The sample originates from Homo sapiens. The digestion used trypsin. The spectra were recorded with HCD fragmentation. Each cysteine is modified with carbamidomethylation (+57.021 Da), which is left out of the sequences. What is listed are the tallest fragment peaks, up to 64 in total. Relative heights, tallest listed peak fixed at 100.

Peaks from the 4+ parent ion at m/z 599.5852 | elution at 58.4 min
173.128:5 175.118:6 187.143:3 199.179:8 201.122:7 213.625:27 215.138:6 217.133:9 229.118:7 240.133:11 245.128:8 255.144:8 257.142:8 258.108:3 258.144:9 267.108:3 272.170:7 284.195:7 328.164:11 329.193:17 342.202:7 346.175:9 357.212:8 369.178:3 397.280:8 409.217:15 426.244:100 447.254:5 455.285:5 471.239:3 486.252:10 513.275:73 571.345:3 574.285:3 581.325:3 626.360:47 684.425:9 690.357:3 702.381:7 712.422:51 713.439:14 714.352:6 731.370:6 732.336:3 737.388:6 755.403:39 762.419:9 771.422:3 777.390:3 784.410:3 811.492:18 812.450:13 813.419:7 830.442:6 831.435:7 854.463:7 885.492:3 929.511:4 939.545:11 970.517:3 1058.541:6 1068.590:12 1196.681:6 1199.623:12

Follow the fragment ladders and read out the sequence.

The precursor has m/z 599.5852 and charge 4+, which gives a neutral mass of 2394.312 Da.

The y-ion series, read from the C-terminus, with a start of 19.018 (water plus a proton):
y1 175.118: +156.100 = R
y2 272.170: +97.052 = P
y3 329.193: +57.023 = G
y4 426.244: +97.051 = P
y5 513.275: +87.031 = S
y6 626.360: +113.085 = L/I
y7 755.403: +129.043 = E
y8 854.463: +99.060 = V
y? 1199.623: +345.160 = residues left unassigned
Gap between the last y ion and the whole peptide (MH+): 1195.70 = residues left unassigned

b ions, from the N-terminus, starting at a proton (1.007):
b2 258.144: +257.137 = a gap, perhaps E + K, or R + T
b3 357.212: +99.068 = V
b4 486.252: +129.040 = E
b6 712.422: +226.170 = a gap consistent with L/I + L/I
b7 811.492: +99.070 = V
b8 939.545: +128.053 = Q
b9 1068.590: +129.045 = E
b10 1196.681: +128.091 = K

Partial sequence: <257.137>VE<226.170>VQEK<345.160>VELSPGPR. L stands for leucine or isoleucine, which have the same mass.

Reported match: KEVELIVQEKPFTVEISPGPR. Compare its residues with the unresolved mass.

257.137 Da is KE, whose residues add up to 257.138.
226.170 Da is LI, whose residues add up to 226.168.
345.160 Da is PFT, whose residues add up to 345.169.
Peptide mass: 2394.316 Da (calculated).

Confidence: 0.99
What each peak is: 426.24 is y4, 513.28 is y5, 712.42 is b6, 626.36 is y6, 755.40 is y7, 213.63 is y4²⁺, 811.49 is b7, 329.19 is y3, 409.22 is y4-NH3, 812.45 is b14-NH3²⁺, 1068.59 is b9, 1199.62 is y11, 240.13 is b2-H2O, 939.55 is b8, 328.16 is int. PFT-H2O, 486.25 is b4, 217.13 is int. PF-CO, 258.14 is b2, 684.43 is a6, 762.42 is b13-H2O²⁺, 346.18 is int. PFT, 245.13 is int. PF, 257.14 is y5²⁺, 357.21 is b3, 255.14 is y2-NH3, 854.46 is y8, 201.12 is int. TV, 272.17 is y2, 229.12 is int. EV, 342.20 is int. VEL, 175.12 is y1, 737.39 is y7-H2O, 1196.68 is b10, 455.29 is int. VELI, 173.13 is int. TV-CO, 771.42 is b13²⁺, 784.41 is y14-NH3²⁺, 574.29 is int. PFTVE, 471.24 is int. EVEL, 885.49 is b15²⁺, 581.33 is b5-H2O, 258.11 is int. QE